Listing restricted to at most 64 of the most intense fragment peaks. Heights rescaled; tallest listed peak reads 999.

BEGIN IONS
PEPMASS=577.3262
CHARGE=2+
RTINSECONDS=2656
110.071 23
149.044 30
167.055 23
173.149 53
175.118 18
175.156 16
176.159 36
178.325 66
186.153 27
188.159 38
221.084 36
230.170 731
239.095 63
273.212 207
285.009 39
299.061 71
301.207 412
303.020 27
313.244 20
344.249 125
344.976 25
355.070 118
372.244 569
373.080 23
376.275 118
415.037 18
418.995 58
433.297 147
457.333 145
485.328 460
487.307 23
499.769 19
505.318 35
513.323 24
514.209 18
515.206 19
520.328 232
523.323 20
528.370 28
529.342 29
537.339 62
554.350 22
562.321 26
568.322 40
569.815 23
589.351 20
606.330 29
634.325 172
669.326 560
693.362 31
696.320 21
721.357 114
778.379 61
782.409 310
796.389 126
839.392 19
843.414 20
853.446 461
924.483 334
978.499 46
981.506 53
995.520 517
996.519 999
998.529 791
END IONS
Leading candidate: (tmt)-AAIC(mmts)SGK(tmt) - high
Mods: a TMT 6/10/11-plex tag on the N-terminus, methylthio (MMTS) blocking on C4 and a TMT 6/10/11-plex tag on K7
Calculated monoisotopic mass: 1152.6401 Da
Precursor error: -1.9 ppm
Bonds covered: 6 of 6
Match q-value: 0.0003
Observed mass: 1152.638 Da
Labelled peaks: 230.170 tag ion | 372.244 b(2) | 669.326 y(4) | 853.446 y(6) | 485.328 b(3) | 301.207 b(1) | 782.409 y(5) | 520.328 y(3) | 273.212 a(1) | 634.325 b(4) | 433.297 y(2) | 457.333 a(3) | 344.249 a(2) | 376.275 y(1) | 721.357 b(5) | 778.379 b(6) | 568.322 prec-H2O++ | 693.362 a(5) | 606.330 a(4)

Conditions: Species sampled: Mus musculus. Sample details: strain: C57BL/6J; material: quadriceps muscle; extract: TiO2 phosphopeptide enrichment (acetyl-lysine flow-through); sex: female; mixed groups: young, aged, aged + Corylin, pooled reference. The protease here was trypsin. Instrument used: Orbitrap Fusion Lumos.